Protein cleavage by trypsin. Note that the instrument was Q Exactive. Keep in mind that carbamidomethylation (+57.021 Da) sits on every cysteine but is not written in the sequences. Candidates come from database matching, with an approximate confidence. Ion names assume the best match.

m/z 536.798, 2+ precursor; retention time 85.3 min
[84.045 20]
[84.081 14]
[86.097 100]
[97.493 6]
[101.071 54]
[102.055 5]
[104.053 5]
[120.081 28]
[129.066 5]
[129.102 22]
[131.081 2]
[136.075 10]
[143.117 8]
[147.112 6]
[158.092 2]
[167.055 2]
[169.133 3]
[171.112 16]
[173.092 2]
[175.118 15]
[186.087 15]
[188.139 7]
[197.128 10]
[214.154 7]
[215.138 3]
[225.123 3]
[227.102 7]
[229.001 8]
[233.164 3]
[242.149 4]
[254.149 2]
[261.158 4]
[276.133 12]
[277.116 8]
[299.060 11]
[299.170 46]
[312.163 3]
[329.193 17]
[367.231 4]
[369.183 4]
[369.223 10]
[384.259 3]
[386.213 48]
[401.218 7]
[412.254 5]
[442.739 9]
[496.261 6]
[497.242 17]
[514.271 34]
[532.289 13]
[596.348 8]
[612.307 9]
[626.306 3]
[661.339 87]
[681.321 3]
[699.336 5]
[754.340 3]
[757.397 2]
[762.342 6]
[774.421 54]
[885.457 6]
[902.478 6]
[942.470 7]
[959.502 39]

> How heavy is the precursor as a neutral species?
By the relation M = (m/z − 1.00728) × 2, M is 1071.581 Da.

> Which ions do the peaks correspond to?
y1 (175.12), y3 (329.19), y4 (386.21), y5 (514.27), y6 (661.34), y7 (774.42), y8 (902.48), y9 (959.50), b2 (171.11), b3 (299.17), b4 (412.25), y1-NH3 (158.09), y3-NH3 (312.16), y4-NH3 (369.18), y5-NH3 (497.24), y7-NH3 (757.40), y8-NH3 (885.46), y9-NH3 (942.47), a2 (143.12), a4 (384.26), int. GQ (186.09), int. QL-CO (214.15), int. LF-CO (233.16), int. QL (242.15), int. LF (261.16), int. FQ (276.13), imm(Q-NH3) (84.05), imm(L/I) (86.10), imm(Q) (101.07), imm(F) (120.08)

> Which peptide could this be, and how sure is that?
IGQLFQGPGR - 0.99

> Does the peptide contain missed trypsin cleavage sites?
No, none.